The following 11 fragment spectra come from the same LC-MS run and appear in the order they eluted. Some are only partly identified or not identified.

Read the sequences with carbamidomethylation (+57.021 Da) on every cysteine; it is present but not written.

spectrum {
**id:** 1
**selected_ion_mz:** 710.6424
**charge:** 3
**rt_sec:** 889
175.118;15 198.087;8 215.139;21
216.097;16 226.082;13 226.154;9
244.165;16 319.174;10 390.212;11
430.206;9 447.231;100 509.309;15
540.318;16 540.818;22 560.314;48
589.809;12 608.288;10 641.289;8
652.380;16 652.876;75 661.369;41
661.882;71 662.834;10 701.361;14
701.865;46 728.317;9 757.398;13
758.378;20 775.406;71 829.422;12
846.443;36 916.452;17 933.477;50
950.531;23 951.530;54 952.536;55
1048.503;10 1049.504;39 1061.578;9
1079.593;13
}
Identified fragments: 175.118 -> y1 +R, 319.174 -> y3 +GS, 390.212 -> y4 +A, 447.231 -> y5 +G, 560.314 -> y6 +I, 661.369 -> y7 +T, 775.406 -> y8 +N, 846.443 -> y9 +A, 933.477 -> y10 +S, 430.206 -> y5-17, 757.398 -> y8-18, 758.378 -> y8-17, 829.422 -> y9-17, 916.452 -> y10-17, 198.087 -> internal SQ-18, 215.139 -> internal TI, 216.097 -> internal SQ, 641.289 -> internal PDKNEG
Assignment: SSS(ph)PDKNEGSQSANTIGAGSR
Confidence in the match: possible
Also possible: SS(ph)SPDKNEGSQSANTIGAGSR (unlikely); S(ph)SSPDKNEGSQSANTIGAGSR (unlikely); SSSPDKNEGS(ph)QSANTIGAGSR (unlikely)
Too few site-determining ions to place the modification firmly.
Precursor neutral mass: 2128.905 Da

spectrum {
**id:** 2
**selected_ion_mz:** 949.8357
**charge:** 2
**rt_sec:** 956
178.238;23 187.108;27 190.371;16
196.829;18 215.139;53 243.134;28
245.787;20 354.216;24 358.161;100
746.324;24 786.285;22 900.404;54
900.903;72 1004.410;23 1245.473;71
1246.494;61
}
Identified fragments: 1245.473 -> y10
Assignment: NS(ph)QEDSEDS(ph)EEKDVK
Confidence in the match: possible
Also possible: NSQEDS(ph)EDS(ph)EEKDVK (unlikely); NS(ph)QEDS(ph)EDSEEKDVK (unlikely)
Too few site-determining ions to place the modification firmly.
Precursor neutral mass: 1897.657 Da

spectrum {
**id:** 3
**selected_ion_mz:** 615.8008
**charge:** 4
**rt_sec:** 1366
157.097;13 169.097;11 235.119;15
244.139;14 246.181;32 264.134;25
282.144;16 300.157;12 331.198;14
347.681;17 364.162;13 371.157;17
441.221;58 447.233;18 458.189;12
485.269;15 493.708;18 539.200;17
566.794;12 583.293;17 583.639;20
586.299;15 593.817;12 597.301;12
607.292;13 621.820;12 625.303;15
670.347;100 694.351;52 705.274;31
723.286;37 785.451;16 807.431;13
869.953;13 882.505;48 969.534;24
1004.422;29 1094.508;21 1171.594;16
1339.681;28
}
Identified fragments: 246.181 -> y2 +VK, 785.451 -> y7, 882.505 -> y8 +P, 969.534 -> y9 +S, 485.269 -> y9^2, 1171.594 -> y11 +SD, 586.299 -> y11^2, 621.820 -> y12^2 +A, 1339.681 -> y13 +P, 670.347 -> y13^2, 447.233 -> y13^3, 244.139 -> b2 +RS, 539.200 -> b4 +S(ph)Q, 723.286 -> b6 +PS, 441.221 -> b4-98, 625.303 -> b6-98, 705.274 -> b6-18, 1004.422 -> b9-18, 169.097 -> internal PA, 264.134 -> internal PSP-18, 282.144 -> internal PSP, 300.157 -> internal PTT, 371.157 -> internal PASD, 458.189 -> internal PASDS
Assignment: RSS(ph)QPSPTTVPASDSPPAKQDVK
Confidence in the match: likely
Also possible: RS(ph)SQPSPTTVPASDSPPAKQDVK (unlikely)
Too few site-determining ions to place the modification firmly.
Precursor neutral mass: 2459.174 Da

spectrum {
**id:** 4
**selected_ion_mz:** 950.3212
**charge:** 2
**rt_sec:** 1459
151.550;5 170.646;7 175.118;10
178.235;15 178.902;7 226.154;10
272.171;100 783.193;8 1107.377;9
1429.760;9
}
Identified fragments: 175.118 -> y1 +R, 272.171 -> y2 +P
Assignment: MTSCTNDS(ph)CDFNDPR
Confidence in the match: unlikely
Also possible: MTS(ph)CTNDSCDFNDPR (unlikely); MTSCT(ph)NDSCDFNDPR (unlikely); MT(ph)SCTNDSCDFNDPR (unlikely)
Too few site-determining ions to place the modification firmly.
Precursor neutral mass: 1898.628 Da

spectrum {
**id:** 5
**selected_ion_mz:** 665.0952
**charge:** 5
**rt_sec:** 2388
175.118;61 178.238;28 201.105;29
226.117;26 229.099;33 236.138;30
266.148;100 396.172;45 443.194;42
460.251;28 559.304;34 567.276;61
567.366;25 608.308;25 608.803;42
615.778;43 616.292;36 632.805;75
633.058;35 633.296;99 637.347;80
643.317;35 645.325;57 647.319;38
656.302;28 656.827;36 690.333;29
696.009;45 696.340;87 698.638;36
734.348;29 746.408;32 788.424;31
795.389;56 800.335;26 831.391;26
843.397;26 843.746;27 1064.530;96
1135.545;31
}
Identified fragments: 175.118 -> y1 +R, 266.148 -> y4^2 +QEV, 645.325 -> y5 +N, 831.391 -> y7 +DA, 396.172 -> b7^2
Assignment: HSSDINHLVTQGRESPEGSY(ph)TDDANQEVR
Confidence in the match: possible
Also possible: HS(ph)SDINHLVTQGRESPEGSYTDDANQEVR (unlikely)
Too few site-determining ions to place the modification firmly.
Precursor neutral mass: 3320.440 Da

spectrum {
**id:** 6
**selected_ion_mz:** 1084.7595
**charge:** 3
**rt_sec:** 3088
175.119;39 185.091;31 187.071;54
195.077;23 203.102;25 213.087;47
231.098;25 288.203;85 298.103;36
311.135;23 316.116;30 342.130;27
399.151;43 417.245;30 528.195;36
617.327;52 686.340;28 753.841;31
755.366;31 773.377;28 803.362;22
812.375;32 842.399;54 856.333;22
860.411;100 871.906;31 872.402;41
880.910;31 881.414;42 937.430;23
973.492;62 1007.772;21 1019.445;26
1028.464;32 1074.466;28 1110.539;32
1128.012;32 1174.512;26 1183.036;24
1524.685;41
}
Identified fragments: 175.119 -> y1 +R, 288.203 -> y2 +L, 417.245 -> y3 +E, 617.327 -> y5 +AE, 231.098 -> b2 +ET, 686.340 -> y6-98, 773.377 -> y7-98, 860.411 -> y8-98, 973.492 -> y9-98, 213.087 -> b2-18, 342.130 -> b3-18, 399.151 -> b4-18, 528.195 -> b5-18, 856.333 -> b8-18, 203.102 -> a2, 187.071 -> internal EG, 298.103 -> internal EGE-18, 316.116 -> internal EGE
Assignment: ETEGEEQAQYMHVGS(ph)CQHLSSS(ph)AEELR
Confidence in the match: possible
Also possible: ETEGEEQAQY(ph)MHVGSCQHLSSS(ph)AEELR (unlikely); ETEGEEQAQYMHVGS(ph)CQHLSS(ph)SAEELR (unlikely); ETEGEEQAQY(ph)MHVGSCQHLSS(ph)SAEELR (unlikely)
Too few site-determining ions to place the modification firmly.
Precursor neutral mass: 3251.257 Da

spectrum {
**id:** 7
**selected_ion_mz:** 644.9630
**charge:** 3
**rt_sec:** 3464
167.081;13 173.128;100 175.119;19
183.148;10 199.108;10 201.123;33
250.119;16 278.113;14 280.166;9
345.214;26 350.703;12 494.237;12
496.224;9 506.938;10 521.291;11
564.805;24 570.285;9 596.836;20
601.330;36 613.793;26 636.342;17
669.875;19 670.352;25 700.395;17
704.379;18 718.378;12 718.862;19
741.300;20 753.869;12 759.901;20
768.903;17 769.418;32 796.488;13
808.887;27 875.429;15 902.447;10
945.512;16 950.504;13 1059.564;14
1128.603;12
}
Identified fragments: 175.119 -> y1 +R, 601.330 -> y5, 613.793 -> y11^2, 718.862 -> y13^2 +PL, 201.123 -> b2 +SL, 670.352 -> y6-98, 769.418 -> y7-98, 521.291 -> y10-98^2, 1128.603 -> y11-98, 564.805 -> y11-98^2, 669.875 -> y13-98^2, 173.128 -> a2
Assignment: SLES(ph)PLSSGKVS(ph)PESIR
Confidence in the match: confident
Mods: phosphorylation on S4 and phosphorylation on S12
Mass error: +1.5 ppm
Explained intensity: 46%
Precursor neutral mass: 1931.867 Da

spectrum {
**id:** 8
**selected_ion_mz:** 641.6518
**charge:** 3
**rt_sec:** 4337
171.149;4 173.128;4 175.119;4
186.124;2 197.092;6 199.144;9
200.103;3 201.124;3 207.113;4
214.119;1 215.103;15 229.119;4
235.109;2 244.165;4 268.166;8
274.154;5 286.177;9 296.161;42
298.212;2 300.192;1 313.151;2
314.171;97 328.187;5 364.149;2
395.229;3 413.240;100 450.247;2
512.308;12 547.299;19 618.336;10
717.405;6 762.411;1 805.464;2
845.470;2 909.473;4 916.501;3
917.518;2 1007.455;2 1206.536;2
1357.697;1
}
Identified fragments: 175.119 -> y1 +R, 450.247 -> y4 +GFA, 547.299 -> y5 +P, 274.154 -> y5^2, 618.336 -> y6 +A, 717.405 -> y7 +V, 845.470 -> y8 +Q, 916.501 -> y9 +A, 1007.455 -> b10, 1206.536 -> b12 +AQ, 313.151 -> b4-18, 909.473 -> b10-98
Assignment: AASTLGS(ph)PLEAQVAPGFAR
Confidence in the match: likely
Also possible: AAS(ph)TLGSPLEAQVAPGFAR (unlikely); AAST(ph)LGSPLEAQVAPGFAR (unlikely)
Too few site-determining ions to place the modification firmly.
Precursor neutral mass: 1921.934 Da

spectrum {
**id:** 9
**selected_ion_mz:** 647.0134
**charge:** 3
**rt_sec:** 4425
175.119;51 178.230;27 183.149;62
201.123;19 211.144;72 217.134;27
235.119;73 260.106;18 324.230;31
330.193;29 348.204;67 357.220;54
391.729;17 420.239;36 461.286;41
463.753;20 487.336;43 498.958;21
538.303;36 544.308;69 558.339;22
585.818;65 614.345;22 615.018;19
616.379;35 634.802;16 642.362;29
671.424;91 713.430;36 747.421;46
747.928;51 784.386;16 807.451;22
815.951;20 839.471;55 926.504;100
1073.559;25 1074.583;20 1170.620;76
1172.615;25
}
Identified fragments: 175.119 -> y1 +R, 487.336 -> y4 +ALK, 616.379 -> y5 +E, 713.430 -> y6 +P, 357.220 -> y6^2, 634.802 -> y11^2, 211.144 -> b2 +LP, 348.204 -> b3 +H, 558.339 -> b5 +PI, 671.424 -> b6 +L, 391.729 -> y7-98^2, 839.471 -> y8-98, 420.239 -> y8-98^2, 926.504 -> y9-98, 463.753 -> y9-98^2, 1170.620 -> y11-98, 585.818 -> y11-98^2, 642.362 -> y12-98^2, 747.421 -> y14-98^2, 815.951 -> y15-98^2, 330.193 -> b3-18, 183.149 -> a2, 235.119 -> internal PH, 324.230 -> internal PIL, 461.286 -> internal HPIL, 747.928 -> y14-98^2 iso1
Assignment: LPHPILPFSGS(ph)PEALKR
Confidence in the match: confident
Mods: phosphorylation on S11
Mass error: +2.9 ppm
Explained intensity: 77%
Precursor neutral mass: 1938.018 Da

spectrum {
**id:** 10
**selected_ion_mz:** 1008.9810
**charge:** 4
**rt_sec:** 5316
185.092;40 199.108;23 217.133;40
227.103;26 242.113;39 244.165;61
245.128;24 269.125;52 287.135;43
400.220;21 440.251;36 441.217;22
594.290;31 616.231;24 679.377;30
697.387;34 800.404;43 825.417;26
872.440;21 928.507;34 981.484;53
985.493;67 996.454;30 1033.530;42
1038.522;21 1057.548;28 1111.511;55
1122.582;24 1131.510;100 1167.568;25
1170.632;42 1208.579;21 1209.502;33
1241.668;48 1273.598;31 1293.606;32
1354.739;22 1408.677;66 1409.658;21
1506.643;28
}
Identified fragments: 244.165 -> y2 +PK, 800.404 -> y7, 928.507 -> y8 +K, 1057.548 -> y9 +E, 1170.632 -> y10 +L, 1241.668 -> y11 +A, 1354.739 -> y12 +L, 872.440 -> y15^2 +MEE, 985.493 -> y17^2 +PE, 1208.579 -> y21^2, 1131.510 -> b10, 440.251 -> b4-98, 1033.530 -> b10-98, 594.290 -> internal PPPSTN
Assignment: KLES(ph)PPPSTNPFLEDETTPEMEELALEKGELEQPK
Confidence in the match: probable
Mods: phosphorylation on S4
Mass error: +2.4 ppm
Explained intensity: 41%
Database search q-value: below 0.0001
Precursor neutral mass: 4031.895 Da

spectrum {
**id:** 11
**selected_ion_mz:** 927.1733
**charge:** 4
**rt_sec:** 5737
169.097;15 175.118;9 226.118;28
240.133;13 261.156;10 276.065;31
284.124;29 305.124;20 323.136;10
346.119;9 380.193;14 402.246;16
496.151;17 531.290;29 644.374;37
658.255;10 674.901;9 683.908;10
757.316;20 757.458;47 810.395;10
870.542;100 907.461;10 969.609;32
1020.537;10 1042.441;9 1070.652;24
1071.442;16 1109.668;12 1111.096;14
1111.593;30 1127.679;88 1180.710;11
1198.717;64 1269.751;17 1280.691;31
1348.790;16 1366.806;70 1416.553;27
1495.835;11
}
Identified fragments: 261.156 -> y2 +NK, 1280.691 -> y10, 1111.096 -> y19^2, 1111.593 -> y19^2 iso1
Assignment: (pyro)-QSSMDS(ph)EGNFNPQPVDTSNITIPEKLEYFINK
Confidence in the match: unlikely
Also possible: (pyro)-QS(ph)SMDSEGNFNPQPVDTSNITIPEKLEYFINK (unlikely); (pyro)-QSS(ph)MDSEGNFNPQPVDTSNITIPEKLEYFINK (unlikely)
Too few site-determining ions to place the modification firmly.
Precursor neutral mass: 3704.664 Da
Another precursor seems to contribute: DCVGPEVENACANPAAGTVILLENLR, charge 3, m/z 928.12; its peaks: 175.118 -> y1, 276.065 -> b2, 402.246 -> y3, 531.290 -> y4, 644.374 -> y5, 757.316 -> b7, 757.458 -> y6, 870.542 -> y7, 969.609 -> y8, 1070.652 -> y9, 1071.442 -> b10, 1127.679 -> y10, 1198.717 -> y11, 1269.751 -> y12, 1366.806 -> y13, 1416.553 -> b13

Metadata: The analysed material came from Mus musculus. Mice were injected in the cortex or striatum with mouse alpha-synuclein preformed fibrils (PFFs) or monomeric alpha-synuclein as control to model early synucleinopathy. Phosphoproteomics of sensorimotor cortex homogenates 3 months post-injection compares PFF- versus monomer-injected animals for each injection site. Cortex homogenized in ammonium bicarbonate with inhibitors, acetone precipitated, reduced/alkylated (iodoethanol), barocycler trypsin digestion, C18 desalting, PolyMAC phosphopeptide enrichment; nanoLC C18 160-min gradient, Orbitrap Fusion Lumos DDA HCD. Sample details: strain: C57; material: sensorimotor cortex homogenate; treatment: alpha-synuclein preformed fibrils; time: 3 months post-injection; extract: phosphopeptide enrichment (PolyMAC). The peptides result from digestion with trypsin. MS2 spectra: HCD, acquired on Orbitrap Fusion Lumos.